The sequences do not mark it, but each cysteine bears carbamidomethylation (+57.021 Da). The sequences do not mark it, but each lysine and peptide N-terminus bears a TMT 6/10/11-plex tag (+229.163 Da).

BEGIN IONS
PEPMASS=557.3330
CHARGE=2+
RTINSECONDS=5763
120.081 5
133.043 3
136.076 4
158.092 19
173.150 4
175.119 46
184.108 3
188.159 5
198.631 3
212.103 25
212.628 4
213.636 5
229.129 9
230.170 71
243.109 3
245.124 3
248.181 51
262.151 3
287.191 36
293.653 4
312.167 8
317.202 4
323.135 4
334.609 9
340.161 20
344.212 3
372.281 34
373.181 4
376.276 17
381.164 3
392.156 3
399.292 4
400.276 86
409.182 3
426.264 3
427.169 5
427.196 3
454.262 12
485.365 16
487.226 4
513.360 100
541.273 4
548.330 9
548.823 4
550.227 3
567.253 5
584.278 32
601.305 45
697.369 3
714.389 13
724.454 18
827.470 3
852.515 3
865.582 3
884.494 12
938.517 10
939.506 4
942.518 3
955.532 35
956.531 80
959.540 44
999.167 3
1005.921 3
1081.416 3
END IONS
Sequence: GIIPNQSR
Estimated probability: 0.99
PTMs: only the fixed ones; Formula: C45[13C]4H85N14[15N]O14; Mass error: +0.9 ppm; Intensity explained: 61%; Cleavages seen: 6 of 7; Taxon: Homo sapiens; Observed mass: 1112.651 Da
Fragment ions: 158.092 (y1-NH3) | 175.119 (y1) | 184.108 (internal PN-CO) | 212.103 (internal PN) | 230.170 (cleaved tag) | 243.109 (internal NQ) | 245.124 (y2-NH3) | 262.151 (y2) | 287.191 (b1) | 340.161 (internal PNQ) | 372.281 (a2) | 373.181 (y3-NH3) | 400.276 (b2) | 427.196 (internal PNQS) | 485.365 (a3) | 487.226 (y4-NH3) | 513.360 (b3) | 548.330 (precursor-H2O 2+) | 548.823 (precursor-NH3 2+) | 584.278 (y5-NH3) | 601.305 (y5) | 697.369 (y6-NH3) | 714.389 (y6) | 724.454 (b5) | 827.470 (y7) | 852.515 (b6)

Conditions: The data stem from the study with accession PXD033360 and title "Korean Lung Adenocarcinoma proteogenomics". The sample material stems from Homo sapiens. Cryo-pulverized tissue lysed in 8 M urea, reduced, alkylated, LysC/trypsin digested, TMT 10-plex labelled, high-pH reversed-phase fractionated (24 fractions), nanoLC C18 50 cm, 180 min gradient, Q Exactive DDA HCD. Recorded for this sample: material: lung tissue; clinical group: never-smoker lung adenocarcinoma without EGFR or ALK alteration; extract: tryptic peptides, high-pH reversed-phase fraction, global proteome; fraction: 4. Proteins were cut into peptides with trypsin. How were the spectra acquired? On Q Exactive, using HCD.